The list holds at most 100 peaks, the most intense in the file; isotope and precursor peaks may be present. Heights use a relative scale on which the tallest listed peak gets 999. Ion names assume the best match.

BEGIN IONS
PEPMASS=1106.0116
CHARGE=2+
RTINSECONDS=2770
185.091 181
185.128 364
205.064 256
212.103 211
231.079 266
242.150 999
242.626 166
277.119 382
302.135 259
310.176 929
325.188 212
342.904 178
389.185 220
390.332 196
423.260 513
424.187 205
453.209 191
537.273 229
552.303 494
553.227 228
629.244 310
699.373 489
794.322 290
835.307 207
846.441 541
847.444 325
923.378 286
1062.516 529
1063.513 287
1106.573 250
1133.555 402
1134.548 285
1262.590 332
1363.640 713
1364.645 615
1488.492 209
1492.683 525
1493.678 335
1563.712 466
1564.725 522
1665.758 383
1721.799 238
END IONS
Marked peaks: 242.150 is b3, 310.176 is y2, 1363.640 is y11, 1364.645 is y11 isotope, 846.441 is y6, 1062.516 is y8, 1492.683 is y12, 1564.725 is y13 isotope, 423.260 is y3, 552.303 is y4, 699.373 is y5, 1563.712 is y13, 1133.555 is y9, 277.119 is internal EF, 185.128 is b2, 1493.678 is y12 isotope, 1262.590 is y10, 847.444 is y6 isotope, 1063.513 is y8 isotope, 302.135 is internal TAE, 205.064 is internal GM[+15.9949], 1721.799 is y15, 537.273 is internal FFEI, 553.227 is internal EFFE, 389.185 is b4, 325.188 is b4-CH4SO, 424.187 is internal EFF
Shortlist:
1. LAGM[+15.9949]TGTAETEASEFFEIYK | 99%
Chemical formula: C98H147N21O35S; Share of listed intensity explained: 76%; Bonds covered: 15 of 19; Protein match: Protein translocase subunit SecA (secA, Q8KD18); Precursor neutral mass: 2210.009 Da; Residues the ladder does not order: L1-A2, G6-T7, S13-E14, Y19-K20

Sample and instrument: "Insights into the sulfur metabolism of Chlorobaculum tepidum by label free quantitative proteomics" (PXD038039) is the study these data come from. Sample source (organism): Chlorobaculum tepidum TLS. Recorded for this sample: material: extracellular sulfur globules; time: 40 hours post incubation. The proteins had been digested by trypsin. Acquired with HCD fragmentation.